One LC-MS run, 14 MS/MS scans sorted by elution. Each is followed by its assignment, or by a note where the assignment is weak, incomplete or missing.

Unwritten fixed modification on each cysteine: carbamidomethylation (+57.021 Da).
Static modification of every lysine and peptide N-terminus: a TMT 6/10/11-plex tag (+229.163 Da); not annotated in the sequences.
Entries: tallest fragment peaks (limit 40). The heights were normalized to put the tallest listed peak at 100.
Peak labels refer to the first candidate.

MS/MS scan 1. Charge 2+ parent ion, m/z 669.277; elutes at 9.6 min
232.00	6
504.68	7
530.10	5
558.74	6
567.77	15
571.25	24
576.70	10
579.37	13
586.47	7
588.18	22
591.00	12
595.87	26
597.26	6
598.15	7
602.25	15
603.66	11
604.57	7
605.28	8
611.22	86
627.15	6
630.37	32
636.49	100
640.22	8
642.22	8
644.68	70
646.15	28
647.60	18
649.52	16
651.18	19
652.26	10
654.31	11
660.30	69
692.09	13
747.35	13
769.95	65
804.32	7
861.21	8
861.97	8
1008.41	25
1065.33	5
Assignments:
mz,ion
232.00,y3-H3PO4
591.00,y6
646.15,b4
660.30,precursor-H2O 2+
692.09,y7
747.35,b5
804.32,b6
1008.41,b8
1065.33,b9
Rank 1: LSSETGGM(ox)GS(ph)S
Conf.: moderate
Other candidates: LSSETGGM(ox)GSS(ph) (very weak)
Same sequence; the site is what is uncertain.
Organism: Homo sapiens

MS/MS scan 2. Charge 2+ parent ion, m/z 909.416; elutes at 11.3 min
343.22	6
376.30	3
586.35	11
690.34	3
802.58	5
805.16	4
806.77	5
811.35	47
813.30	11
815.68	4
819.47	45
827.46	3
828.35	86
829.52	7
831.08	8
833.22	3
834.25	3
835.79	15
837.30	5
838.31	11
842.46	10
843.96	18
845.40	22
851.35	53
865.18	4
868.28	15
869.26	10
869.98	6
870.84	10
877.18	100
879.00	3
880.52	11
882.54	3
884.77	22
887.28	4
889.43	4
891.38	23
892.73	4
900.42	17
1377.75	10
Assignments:
mz,ion
343.22,y3
376.30,y7-H2O 2+
690.34,b4
834.25,b6
900.42,precursor-H2O 2+
1377.75,b12-H3PO4
Rank 1: M(ox)ELAGSNTTASS(ph)PAR
Conf.: moderate
Other candidates: M(ox)ELAGSNTTAS(ph)SPAR (very weak); M(ox)ELAGSNT(ph)TASSPAR (very weak); M(ox)ELAGSNTT(ph)ASSPAR (very weak)
Same sequence; the site is what is uncertain.
Organism: Homo sapiens

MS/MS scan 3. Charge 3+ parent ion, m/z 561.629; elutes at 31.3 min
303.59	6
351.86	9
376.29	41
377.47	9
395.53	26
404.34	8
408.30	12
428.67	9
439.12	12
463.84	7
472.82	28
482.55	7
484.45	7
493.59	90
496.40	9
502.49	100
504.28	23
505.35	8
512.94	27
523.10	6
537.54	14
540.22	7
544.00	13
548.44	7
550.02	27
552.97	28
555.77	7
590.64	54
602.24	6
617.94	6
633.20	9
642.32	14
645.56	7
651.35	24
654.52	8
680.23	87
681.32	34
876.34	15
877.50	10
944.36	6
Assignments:
mz,ion
376.29,y1
377.47,y1 isotope
404.34,y5 2+
439.12,b6 2+
502.49,y7 2+
504.28,y2
505.35,y2 isotope
555.77,precursor-H2O 3+
590.64,b9 2+
654.52,b10 2+
680.23,b4
681.32,b4 isotope
876.34,b6
877.50,b6 isotope
Rank 1: SS(ph)PVPVSDTQK
Conf.: strong
Other candidates: S(ph)SPVPVSDTQK (very weak)
Same sequence; the site is what is uncertain.
Modified residues: phosphorylation on S2 | Monoisotopic mass: 1681.8694 Da | Organism: Homo sapiens | Residues whose order the peaks leave open: S1-V4, P5-V6, S7-T9

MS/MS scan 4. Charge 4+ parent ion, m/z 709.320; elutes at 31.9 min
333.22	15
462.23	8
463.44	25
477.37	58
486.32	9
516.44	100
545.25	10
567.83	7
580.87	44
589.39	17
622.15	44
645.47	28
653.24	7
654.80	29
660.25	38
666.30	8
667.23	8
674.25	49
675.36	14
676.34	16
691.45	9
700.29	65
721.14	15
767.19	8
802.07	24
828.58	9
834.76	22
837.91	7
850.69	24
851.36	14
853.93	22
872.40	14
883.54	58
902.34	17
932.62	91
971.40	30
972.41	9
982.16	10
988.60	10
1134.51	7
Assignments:
mz,ion
333.22,y3
462.23,y4
486.32,b7 2+
516.44,y7 2+
545.25,b3
580.87,y8 2+
622.15,y13 3+
645.47,y9 2+
660.25,b10-H3PO4 2+
674.25,b4
675.36,b4 isotope
721.14,y16 3+
767.19,y11 2+
802.07,y12-H3PO4 2+
837.91,b12 2+
850.69,y12 2+
872.40,b6
883.54,y13-H3PO4 2+
902.34,b13 2+ or b14-H3PO4 2+
932.62,y13 2+
971.40,b7
972.41,b7 isotope
982.16,y14 2+
1134.51,b8
Rank 1: EGEEPTVYS(ph)DEEEPKDESAR
Conf.: very strong
Modified residues: phosphorylation on S9 | Monoisotopic mass: 2833.2585 Da | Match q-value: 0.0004 | Organism: Homo sapiens | Residues whose order the peaks leave open: E1-E3, P5-T6, D10-E11, P14-D16, S18-R20

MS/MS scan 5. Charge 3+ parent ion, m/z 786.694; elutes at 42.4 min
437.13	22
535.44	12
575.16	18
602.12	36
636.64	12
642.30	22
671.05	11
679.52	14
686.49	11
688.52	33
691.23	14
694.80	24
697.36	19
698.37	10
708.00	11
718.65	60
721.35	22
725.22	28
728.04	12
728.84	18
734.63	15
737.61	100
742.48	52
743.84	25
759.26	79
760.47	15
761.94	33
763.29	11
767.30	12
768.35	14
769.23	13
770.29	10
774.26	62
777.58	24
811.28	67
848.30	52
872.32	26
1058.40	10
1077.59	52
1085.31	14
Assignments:
mz,ion
575.16,y5
642.30,y12 2+
679.52,b11 2+
694.80,b12-H3PO4 2+
697.36,b5
698.37,b5 isotope
743.84,b12 2+
759.26,y7
774.26,y14 2+
811.28,b6
872.32,y8
1058.40,y10
Rank 1: SPPGENPS(ph)PQGELPSPESSR
Conf.: strong
Modified residues: phosphorylation on S8 | Monoisotopic mass: 2357.0739 Da | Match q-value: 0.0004 | Organism: Homo sapiens | Residues whose order the peaks leave open: S1-E5, P7-S8, P9-Q10, P14-S15, P16-R20

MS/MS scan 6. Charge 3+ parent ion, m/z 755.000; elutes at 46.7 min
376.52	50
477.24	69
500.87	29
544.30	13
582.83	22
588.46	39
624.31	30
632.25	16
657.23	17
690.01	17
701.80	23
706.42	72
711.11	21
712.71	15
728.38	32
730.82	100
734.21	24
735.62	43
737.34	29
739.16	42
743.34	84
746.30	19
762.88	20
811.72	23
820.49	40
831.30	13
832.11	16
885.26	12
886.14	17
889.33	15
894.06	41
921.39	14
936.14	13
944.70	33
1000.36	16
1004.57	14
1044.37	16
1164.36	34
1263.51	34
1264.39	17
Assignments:
mz,ion
477.24,y2
500.87,y6 2+
582.83,b8 2+
624.31,y3
632.25,b4
739.16,y4
762.88,b11 2+
820.49,b12 2+
894.06,b13 2+
921.39,b7
944.70,b14 2+
1000.36,y6
1164.36,b8
1263.51,b9
1264.39,b9 isotope
Rank 1: EADSSSDY(ph)VNM(ox)DFTK
Conf.: moderate
Other candidates: EADSSS(ph)DYVNM(ox)DFTK (very weak); EADSS(ph)SDYVNM(ox)DFTK (very weak); EADS(ph)SSDYVNM(ox)DFTK (very weak)
Same sequence; the site is what is uncertain.
Organism: Homo sapiens

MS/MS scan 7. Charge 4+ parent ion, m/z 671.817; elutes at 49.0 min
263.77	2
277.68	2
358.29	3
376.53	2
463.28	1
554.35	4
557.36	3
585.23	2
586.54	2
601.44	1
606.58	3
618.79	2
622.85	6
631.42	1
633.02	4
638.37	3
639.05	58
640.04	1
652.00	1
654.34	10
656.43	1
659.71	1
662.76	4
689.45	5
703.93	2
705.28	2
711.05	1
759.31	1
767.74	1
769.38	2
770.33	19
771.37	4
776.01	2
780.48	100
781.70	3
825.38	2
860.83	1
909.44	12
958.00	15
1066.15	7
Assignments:
mz,ion
358.29,b1
554.35,b3
618.79,y10 2+
639.05,y17 3+
654.34,y11 2+
689.45,b11 2+
703.93,y12 2+
770.33,b5
771.37,b5 isotope
909.44,y16 2+
958.00,y17 2+
1066.15,y19 2+
Rank 1: QPVSEPPADQVASDM(ox)PHS(ph)PTLR
Conf.: moderate
Other candidates: QPVSEPPADQVAS(ph)DM(ox)PHSPTLR (very weak); QPVSEPPADQVASDM(ox)PHSPT(ph)LR (very weak)
Same sequence; the site is what is uncertain.
Organism: Homo sapiens

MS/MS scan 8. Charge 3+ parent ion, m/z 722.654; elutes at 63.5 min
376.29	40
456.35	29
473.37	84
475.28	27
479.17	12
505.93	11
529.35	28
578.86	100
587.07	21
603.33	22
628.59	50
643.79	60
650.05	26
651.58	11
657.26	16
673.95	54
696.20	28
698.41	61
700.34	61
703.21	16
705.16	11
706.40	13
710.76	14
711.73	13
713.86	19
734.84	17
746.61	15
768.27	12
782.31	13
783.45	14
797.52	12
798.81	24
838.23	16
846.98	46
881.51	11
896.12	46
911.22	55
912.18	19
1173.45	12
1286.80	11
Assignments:
mz,ion
456.35,y7 2+
505.93,y8 2+
529.35,b7 2+
578.86,b8 2+
628.59,b9 2+
734.84,b11 2+
911.22,y7
912.18,y7 isotope
Rank 1: GYSDEIYVVPDDS(ph)QNR
Conf.: weak
Other candidates: MNSCNSSSFGPS(ph)GRRGR (very weak)
The evidence is split between these peptides.

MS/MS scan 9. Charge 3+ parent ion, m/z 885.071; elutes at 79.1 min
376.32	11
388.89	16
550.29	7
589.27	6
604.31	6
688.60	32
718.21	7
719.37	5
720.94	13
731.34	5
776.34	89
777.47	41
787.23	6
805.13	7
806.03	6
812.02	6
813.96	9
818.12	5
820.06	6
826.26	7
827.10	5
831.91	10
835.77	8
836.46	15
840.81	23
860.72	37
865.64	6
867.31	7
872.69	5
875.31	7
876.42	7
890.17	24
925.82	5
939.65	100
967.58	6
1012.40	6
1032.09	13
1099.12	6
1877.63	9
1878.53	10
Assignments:
mz,ion
376.32,y1
388.89,y5 2+
550.29,y3
589.27,b3
688.60,b9 2+
718.21,b4
776.34,y5
777.47,y5 isotope
805.13,b12-H3PO4 2+
812.02,y13-H3PO4 2+
840.81,b13-H3PO4 2+
860.72,y13 2+
875.31,y6
890.17,b13 2+ or b14-H3PO4 2+
939.65,b14 2+
1877.63,b14
1878.53,b14 isotope
Rank 1: MDIETNDT(ph)FSDEAVPESSK
Conf.: weak
Other candidates: MDIET(ph)NDTFSDEAVPESSK (very weak); MDIETNDTFS(ph)DEAVPESSK (very weak)
Same sequence; the site is what is uncertain.
Organism: Homo sapiens

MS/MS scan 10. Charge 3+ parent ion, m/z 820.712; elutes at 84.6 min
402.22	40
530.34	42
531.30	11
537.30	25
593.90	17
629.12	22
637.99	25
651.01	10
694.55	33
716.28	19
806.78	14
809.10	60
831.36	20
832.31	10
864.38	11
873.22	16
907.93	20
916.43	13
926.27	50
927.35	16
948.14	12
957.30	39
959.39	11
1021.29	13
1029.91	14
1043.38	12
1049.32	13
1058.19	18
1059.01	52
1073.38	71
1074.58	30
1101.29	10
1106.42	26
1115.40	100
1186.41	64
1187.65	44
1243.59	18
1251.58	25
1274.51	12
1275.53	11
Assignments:
mz,ion
402.22,y4
530.34,y5
531.30,y5 isotope
537.30,y10 2+ or b7 2+
593.90,b8 2+
637.99,y13 2+
651.01,b10 2+
694.55,y14 2+ or b11 2+
716.28,y7
831.36,y8
832.31,y8 isotope
873.22,b14 2+
916.43,b15 2+
926.27,b6
927.35,b6 isotope
959.39,y9
1029.91,b17 2+
1058.19,b18 2+
1073.38,b7 or y10
1115.40,b19 2+
1186.41,b8
1243.59,b9
1274.51,y13
1275.53,y13 isotope
Rank 1: GS(ph)DDELFLGGSNQDSVQGLGR
Conf.: very strong
Modified residues: phosphorylation on S2 | Monoisotopic mass: 2459.1169 Da | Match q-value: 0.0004 | Organism: Homo sapiens | Residues whose order the peaks leave open: G1-L6, F7-L8, S11-N12, G20-R21

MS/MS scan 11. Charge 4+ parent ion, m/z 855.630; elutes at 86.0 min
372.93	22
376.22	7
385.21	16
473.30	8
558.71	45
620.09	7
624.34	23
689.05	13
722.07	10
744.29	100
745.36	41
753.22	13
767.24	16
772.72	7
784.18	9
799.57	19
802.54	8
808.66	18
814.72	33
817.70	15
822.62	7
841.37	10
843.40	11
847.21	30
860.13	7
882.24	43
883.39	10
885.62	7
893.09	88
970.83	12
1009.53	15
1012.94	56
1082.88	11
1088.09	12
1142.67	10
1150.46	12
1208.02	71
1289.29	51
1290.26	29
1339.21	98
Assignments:
mz,ion
372.93,y6 2+
385.21,y3
744.29,y6
745.36,y6 isotope
784.18,b13 2+
799.57,b14-H3PO4 2+
841.37,y21 3+
843.40,y7
860.13,y22 3+
970.83,b16 2+
1150.46,b19 2+
1289.29,b21 2+ or y22 2+
Rank 1: TDEVPAGGSRS(ph)EAEDEDDEDYVPYVPLR
Conf.: very weak
Other candidates: T(ph)DEVPAGGSRSEAEDEDDEDYVPYVPLR (very weak); TDEVPAGGS(ph)RSEAEDEDDEDYVPYVPLR (very weak); TDEVPAGGSRSEAEDEDDEDY(ph)VPYVPLR (very weak)
Same sequence; the site is what is uncertain.
Organism: Homo sapiens

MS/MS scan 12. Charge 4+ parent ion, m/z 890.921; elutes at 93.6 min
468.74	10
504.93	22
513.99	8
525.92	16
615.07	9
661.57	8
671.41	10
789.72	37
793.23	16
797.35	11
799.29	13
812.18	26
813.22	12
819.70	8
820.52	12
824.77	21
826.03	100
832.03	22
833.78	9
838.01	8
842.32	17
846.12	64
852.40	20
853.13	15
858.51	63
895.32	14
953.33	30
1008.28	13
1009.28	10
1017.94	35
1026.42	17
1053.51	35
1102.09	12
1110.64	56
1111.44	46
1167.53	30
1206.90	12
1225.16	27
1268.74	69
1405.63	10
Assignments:
mz,ion
468.74,y9 2+
525.92,y10 2+
671.41,b10 2+
789.72,y15 2+
812.18,b5
813.22,b5 isotope
846.12,y16 2+
895.32,b6-H2O or y17 2+
953.33,y18 2+
1017.94,y19 2+
1026.42,b7
1053.51,y20 2+
1110.64,y21 2+
1167.53,y22 2+
1206.90,b20 2+ or b21-H3PO4 2+
Rank 1: SNS(ph)DVTISDIDAEDVLDQNAVNPNTGAALHR
Conf.: weak
Other candidates: S(ph)NSDVTISDIDAEDVLDQNAVNPNTGAALHR (very weak)
Same sequence; the site is what is uncertain.
Organism: Homo sapiens

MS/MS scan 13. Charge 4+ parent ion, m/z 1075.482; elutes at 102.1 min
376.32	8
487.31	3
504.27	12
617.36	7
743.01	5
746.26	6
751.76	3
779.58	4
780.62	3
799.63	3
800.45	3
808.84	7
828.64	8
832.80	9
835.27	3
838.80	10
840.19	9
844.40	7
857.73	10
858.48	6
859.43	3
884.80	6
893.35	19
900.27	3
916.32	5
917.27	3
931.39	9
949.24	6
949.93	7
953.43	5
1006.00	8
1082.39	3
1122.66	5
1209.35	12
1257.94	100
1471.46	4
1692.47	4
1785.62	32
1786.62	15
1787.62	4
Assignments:
mz,ion
376.32,y1
487.31,y2-NH3
504.27,y2
617.36,y3
746.26,y4
751.76,b11-H3PO4 2+
800.45,b5-H2O
808.84,b13-H3PO4 2+
844.40,b14-H3PO4 2+
857.73,b13 2+
893.35,b14 2+ or b15-H3PO4 2+
931.39,b6
1209.35,y19 2+
1257.94,y20 2+
1471.46,b10
1692.47,y29-H3PO4 2+
1785.62,b14
1786.62,b14 isotope
Rank 1: VENMDIS(ph)DEEEGGAPPPGS(ph)PQVLEEDEAELELQK
Conf.: strong
Modified residues: phosphorylation on S7 and phosphorylation on S19 | Monoisotopic mass: 4297.9156 Da | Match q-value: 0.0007 | Organism: Homo sapiens | Residues whose order the peaks leave open: V1-I6, S7-E10, E11-G13, P16-L30

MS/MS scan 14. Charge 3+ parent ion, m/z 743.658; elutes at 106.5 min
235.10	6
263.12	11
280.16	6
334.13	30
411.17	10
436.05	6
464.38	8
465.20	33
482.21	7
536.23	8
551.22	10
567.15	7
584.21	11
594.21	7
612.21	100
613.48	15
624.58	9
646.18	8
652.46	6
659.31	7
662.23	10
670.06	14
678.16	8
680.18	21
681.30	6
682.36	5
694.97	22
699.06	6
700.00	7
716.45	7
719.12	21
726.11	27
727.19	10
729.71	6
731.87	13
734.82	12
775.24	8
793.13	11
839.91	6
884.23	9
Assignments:
mz,ion
482.21,a2
551.22,y5
613.48,b9-H3PO4 2+
624.58,y11 2+
662.23,b9 2+ or y6-H2O
670.06,b10-H3PO4 2+
680.18,y6
681.30,y6 isotope
719.12,b10 2+
775.24,b11 2+ or y7-H2O
793.13,y7
839.91,b12 2+
884.23,b6-H3PO4
Rank 1: LS(ph)TGS(ph)FPEDLLESDSSR
Conf.: weak
Other candidates: LST(ph)GS(ph)FPEDLLESDSSR (very weak); LS(ph)T(ph)GSFPEDLLESDSSR (very weak)
Same sequence; the site is what is uncertain.
Organism: Homo sapiens

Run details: The analysed material came from Homo sapiens. The sample: strain: HEK293T; material: cells; extract: phosphopeptide enrichment (Fe-NTA); fraction: 3. The proteins underwent trypsin digestion. Instrument: Orbitrap Fusion Lumos; fragmentation: CID. Expect fragment mass errors of up to 0.5 m/z.